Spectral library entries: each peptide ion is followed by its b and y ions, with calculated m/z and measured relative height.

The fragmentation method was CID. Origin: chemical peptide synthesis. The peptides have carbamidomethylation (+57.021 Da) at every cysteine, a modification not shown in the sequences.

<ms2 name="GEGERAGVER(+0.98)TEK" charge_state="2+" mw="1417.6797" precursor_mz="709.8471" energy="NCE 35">
<mz_values>276.155 377.203 378.685 523.783 529.237 534.288 572.273 600.274 616.815 636.794 657.295 663.331 681.336 756.363 762.399 819.421 885.406 890.458 1042.491 1143.539 1272.582</mz_values>
<intensity_values>7 100 12 11 9 11 1 5 60 3 8 4 3 13 1 4 36 5 8 6 18</intensity_values>
<ion>"y2" "y3" "b8 2+" "y9 2+" "b5" "y4" "b11 2+" "b6" "y11 2+" "b12 2+" "b7" "y5" "y12 2+" "b8" "y6" "y7" "b9" "y8" "b10" "b11" "b12"</ion>
</ms2>

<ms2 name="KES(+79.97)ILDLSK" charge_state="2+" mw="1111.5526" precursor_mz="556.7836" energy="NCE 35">
<mz_values>234.145 258.145 288.174 326.159 344.716 347.229 383.673 425.143 428.215 440.215 462.256 483.731 538.227 575.340 651.311 688.424 766.338 855.422 879.422 966.454 984.465</mz_values>
<intensity_values>20 20 2 5 1 100 5 13 5 23 62 6 56 39 14 50 62 24 17 19 15</intensity_values>
<ion>"y2" "b2" "y5 2+" "b5 2+" "y6 2+" "y3" "b6 2+" "b3" "y7 2+" "b7 2+" "y4" "b8 2+" "b4" "y5" "b5" "y6" "b6" "y7" "b7" "b8" "y8"</ion>
</ms2>

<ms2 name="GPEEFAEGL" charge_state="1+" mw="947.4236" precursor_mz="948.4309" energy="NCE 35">
<mz_values>284.124 413.167 536.271 560.235 631.272 665.314 760.315 817.336</mz_values>
<intensity_values>2 7 7 14 36 5 100 38</intensity_values>
<ion>"b3" "b4" "y5" "b5" "b6" "y6" "b7" "b8"</ion>
</ms2>

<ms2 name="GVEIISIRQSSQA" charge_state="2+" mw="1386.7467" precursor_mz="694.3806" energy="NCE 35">
<mz_values>218.114 286.140 305.146 392.178 399.224 495.272 512.308 520.236 542.311 551.814 585.828 599.340 616.336 649.857 665.870 676.337 712.424 789.421 868.525 876.453 989.537 996.584 1083.616 1102.621 1170.648</mz_values>
<intensity_values>1 3 5 3 8 1 10 8 9 3 11 8 4 100 3 38 5 8 10 24 10 9 20 3 15</intensity_values>
<ion>"y2" "b3" "y3" "y4" "b4" "y9 2+" "b5" "y5" "b10 2+" "y10 2+" "b11 2+" "b6" "y11 2+" "b12 2+" "y12 2+" "y6" "b7" "y7" "b8" "y8" "y9" "b9" "b10" "y10" "b11"</ion>
</ms2>